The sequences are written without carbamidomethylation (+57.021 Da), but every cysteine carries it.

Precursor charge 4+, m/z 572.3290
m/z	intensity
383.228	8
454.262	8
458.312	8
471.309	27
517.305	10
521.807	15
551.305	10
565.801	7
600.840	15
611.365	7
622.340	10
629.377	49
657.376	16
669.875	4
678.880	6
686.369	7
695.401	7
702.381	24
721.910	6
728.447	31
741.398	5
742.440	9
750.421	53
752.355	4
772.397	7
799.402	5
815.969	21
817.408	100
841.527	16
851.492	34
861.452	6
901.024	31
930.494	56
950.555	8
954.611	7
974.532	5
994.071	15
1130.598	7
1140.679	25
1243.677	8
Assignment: TTPSVVAFNTKGELLVGTPAKR - 0.99
Modifications: none
Molecular formula: C102H172N28O31
Calculated monoisotopic mass: 2285.2743 Da
Mass error: +5.5 ppm
Intensity explained: 44%
Cleavages seen: 13 of 21
Peak assignments:
m/z 383.228: internal-PSVV
m/z 471.309: y(4)
m/z 521.807: y(20)++++
m/z 611.365: y(6)-H2O
m/z 629.377: y(6)
m/z 695.401: y(20)+++
m/z 728.447: y(7)
m/z 742.440: y(14)++
m/z 815.969: y(15)++
m/z 841.527: y(8)
m/z 851.492: y(16)++
m/z 901.024: y(17)++
m/z 950.555: y(18)++
m/z 954.611: y(9)
m/z 994.071: y(19)++
m/z 1140.679: y(11)

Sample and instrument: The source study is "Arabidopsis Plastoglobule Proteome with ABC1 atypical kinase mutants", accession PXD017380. The sample is from Arabidopsis thaliana. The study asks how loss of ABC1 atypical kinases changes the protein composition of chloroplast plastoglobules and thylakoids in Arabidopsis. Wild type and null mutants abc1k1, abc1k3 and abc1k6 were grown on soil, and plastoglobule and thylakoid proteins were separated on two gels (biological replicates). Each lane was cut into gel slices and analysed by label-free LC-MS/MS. Sample details: strain: Col-0; time: 2.5 weeks growth; medium: soil, 16 hour photoperiod. Digestion protease: trypsin. Instrument of acquisition: Q Exactive.